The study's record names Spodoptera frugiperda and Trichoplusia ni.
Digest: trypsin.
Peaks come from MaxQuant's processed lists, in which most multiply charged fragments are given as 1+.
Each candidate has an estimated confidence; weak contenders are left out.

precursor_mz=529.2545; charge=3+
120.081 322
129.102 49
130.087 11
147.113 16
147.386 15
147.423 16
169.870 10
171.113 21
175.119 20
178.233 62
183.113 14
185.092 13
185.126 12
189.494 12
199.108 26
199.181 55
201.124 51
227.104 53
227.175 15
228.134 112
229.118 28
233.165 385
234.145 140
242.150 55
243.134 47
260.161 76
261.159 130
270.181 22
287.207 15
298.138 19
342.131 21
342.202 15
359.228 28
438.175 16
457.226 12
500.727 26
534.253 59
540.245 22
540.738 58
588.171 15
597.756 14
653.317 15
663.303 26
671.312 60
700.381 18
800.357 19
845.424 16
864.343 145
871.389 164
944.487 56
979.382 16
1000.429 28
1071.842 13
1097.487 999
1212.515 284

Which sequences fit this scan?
{"FLIDPEAEHANDSK": "firm"}

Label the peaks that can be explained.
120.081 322 F immonium
129.102 49 y1-H2O
130.087 11 y1-NH3
147.113 16 y1
147.386 15 unknown
147.423 16 unknown
169.870 10 unknown
171.113 21 unknown
175.119 20 unknown
178.233 62 unknown
183.113 14 unknown
185.092 13 unknown
185.126 12 unknown
189.494 12 unknown
199.108 26 internal-PE-CO
199.181 55 internal-LI-CO
201.124 51 internal-ID-CO
227.104 53 internal-PE
227.175 15 internal-LI
228.134 112 unknown
229.118 28 internal-ID
233.165 385 a2
234.145 140 y2
242.150 55 unknown
243.134 47 unknown
260.161 76 unknown
261.159 130 b2
270.181 22 unknown
287.207 15 unknown
298.138 19 internal-PEA
342.131 21 internal-DPE
342.202 15 internal-LID
359.228 28 unknown
438.175 16 internal-HAND
457.226 12 unknown
500.727 26 y9^2+
534.253 59 y5
540.245 22 y10-H2O^2+
540.738 58 y10-NH3^2+
588.171 15 unknown
597.756 14 y11-H2O^2+
653.317 15 unknown
663.303 26 y12^2+
671.312 60 y6
700.381 18 unknown
800.357 19 y7
845.424 16 unknown
864.343 145 unknown
871.389 164 y8
944.487 56 unknown
979.382 16 unknown
1000.429 28 y9
1071.842 13 unknown
1097.487 999 y10
1212.515 284 y11